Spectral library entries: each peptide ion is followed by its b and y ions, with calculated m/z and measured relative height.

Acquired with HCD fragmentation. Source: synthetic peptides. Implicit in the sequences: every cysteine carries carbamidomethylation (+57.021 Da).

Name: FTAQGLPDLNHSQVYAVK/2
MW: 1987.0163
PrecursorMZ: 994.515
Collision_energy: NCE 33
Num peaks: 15
147.113 27 y1
246.181 11 y2
249.123 20 b2
317.218 8 y3
480.282 13 y4
505.241 8 b5
618.325 5 b6
685.857 21 y12 2+
707.409 6 y6
794.441 17 y7
931.500 13 y8
1045.542 9 y9
1158.627 9 y10
1370.706 100 y12
1540.812 19 y14

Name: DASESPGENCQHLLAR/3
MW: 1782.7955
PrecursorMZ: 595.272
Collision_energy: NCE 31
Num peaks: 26
175.119 50 y1
187.071 43 b2
246.156 13 y2
274.103 13 b3
359.240 9 y3
369.224 1 y6 2+
403.146 4 b4
449.240 2 y7 2+
472.324 11 y4
490.178 1 b5
570.783 6 y9 2+
587.231 2 b6
599.293 7 y10 2+
609.383 12 y5
647.820 100 y11 2+
691.336 60 y12 2+
713.289 1 b13 2+
737.442 9 y6
755.857 7 y13 2+
799.373 17 y14 2+
805.349 5 b15 2+
897.472 1 y7
1011.515 6 y8
1140.558 1 y9
1197.579 4 y10
1294.632 6 y11

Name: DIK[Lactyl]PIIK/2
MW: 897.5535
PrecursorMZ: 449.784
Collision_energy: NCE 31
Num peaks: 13
147.113 25 y1
229.118 17 b2
260.197 24 y2
320.189 1 b5 2+
335.729 11 y5 2+
373.281 6 y3
392.271 13 y6 2+
429.234 16 b3
470.334 67 y4
526.287 2 b4
639.371 1 b5
670.450 100 y5
783.534 1 y6

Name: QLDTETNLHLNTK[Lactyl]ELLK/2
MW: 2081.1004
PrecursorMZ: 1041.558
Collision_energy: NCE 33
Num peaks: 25
147.113 56 y1
242.150 31 b2
260.197 45 y2
357.177 22 b3
373.281 28 y3
502.324 18 y4
584.340 16 y9 2+
587.267 13 b5
702.440 12 y5
748.428 15 y12 2+
802.358 9 b7
803.487 26 y6
863.473 20 y14 2+
915.442 15 b8
917.530 51 y7
920.986 10 y15 2+
977.528 21 y16 2+
1030.614 61 y8
1052.501 11 b9
1167.673 100 y9
1280.757 17 y10
1380.675 25 b12
1394.800 28 y11
1495.848 35 y12
1725.938 12 y14

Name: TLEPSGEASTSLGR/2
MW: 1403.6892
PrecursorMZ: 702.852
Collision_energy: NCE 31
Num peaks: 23
175.119 20 y1
215.139 85 b2
232.140 10 y2
344.182 17 b3
345.224 10 y3
410.712 1 y8 2+
432.257 10 y4
439.222 1 y9 2+
441.234 1 b4
482.738 1 y10 2+
531.265 80 y11 2+
533.304 9 y5
595.786 1 y12 2+
620.336 23 y6
691.373 28 y7
714.330 2 b7
785.368 2 b8
820.416 9 y8
877.437 24 y9
964.469 34 y10
1061.522 100 y11
1173.563 2 b12
1190.565 17 y12

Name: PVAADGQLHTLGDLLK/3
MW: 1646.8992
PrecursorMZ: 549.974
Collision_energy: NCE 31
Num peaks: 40
147.113 73 y1
187.144 1 y3 2+
197.128 85 b2
260.197 27 y2
268.166 24 b3
339.203 8 b4
373.281 23 y3
380.234 2 y7 2+
445.230 6 b9 2+
448.764 7 y8 2+
454.230 8 b5
488.308 2 y4
495.754 2 b10 2+
505.306 5 y9 2+
511.251 4 b6
545.329 15 y5
552.296 4 b11 2+
569.335 1 y10 2+
597.846 34 y11 2+
638.320 23 b13 2+
639.310 13 b7
655.359 24 y12 2+
658.413 17 y6
690.878 22 y13 2+
694.862 2 b14 2+
726.396 100 y14 2+
751.404 1 b15 2+
752.394 6 b8
759.461 36 y7
775.930 31 y15 2+
889.453 5 b9
896.520 35 y8
1009.604 14 y9
1103.584 1 b11
1137.663 2 y10
1194.684 3 y11
1275.633 2 b13
1309.711 3 y12
1380.748 2 y13
1388.717 1 b14